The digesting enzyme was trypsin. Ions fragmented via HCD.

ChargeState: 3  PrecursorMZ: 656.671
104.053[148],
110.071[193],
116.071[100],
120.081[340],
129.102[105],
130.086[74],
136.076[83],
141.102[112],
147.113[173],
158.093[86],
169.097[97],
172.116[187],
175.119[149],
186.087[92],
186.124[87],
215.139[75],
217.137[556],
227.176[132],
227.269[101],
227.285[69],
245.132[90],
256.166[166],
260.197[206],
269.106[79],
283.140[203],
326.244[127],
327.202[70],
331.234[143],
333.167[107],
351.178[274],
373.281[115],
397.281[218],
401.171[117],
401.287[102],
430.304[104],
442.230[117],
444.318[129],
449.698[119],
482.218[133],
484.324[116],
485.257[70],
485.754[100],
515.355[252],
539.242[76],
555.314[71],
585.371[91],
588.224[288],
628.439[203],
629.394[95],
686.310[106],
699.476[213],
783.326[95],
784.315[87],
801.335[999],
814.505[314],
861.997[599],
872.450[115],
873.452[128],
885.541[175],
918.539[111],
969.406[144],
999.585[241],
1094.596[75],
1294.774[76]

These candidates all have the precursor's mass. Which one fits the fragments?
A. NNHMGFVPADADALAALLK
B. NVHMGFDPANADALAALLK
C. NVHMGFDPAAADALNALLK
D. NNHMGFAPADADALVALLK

Chosen: B (NVHMGFDPANADALAALLK).

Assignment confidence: 99%
Ions assigned:
  104.053 imm M
  110.071 imm H
  120.081 imm F
  129.102 y1-18
  130.086 y1-17
  141.102 int(PA-28)
  147.113 y1
  158.093 int(AN-28)
  169.097 int(PA)
  186.087 int(AN)
  186.124 a2
  227.176 int(LL)
  256.166 int(ALA)
  260.197 y2
  269.106 int(HM)
  283.140 int(PAN)
  327.202 int(ALAA)
  333.167 b3-18
  351.178 b3
  373.281 y3
  401.171 b7^2+
  444.318 y4
  449.698 b8^2+
  482.218 b4
  515.355 y5
  539.242 b5
  628.439 y6
  686.310 b6
  699.476 y7
  783.326 b7-18
  784.315 b7-17
  801.335 b7
  814.505 y8
  885.541 y9
  999.585 y10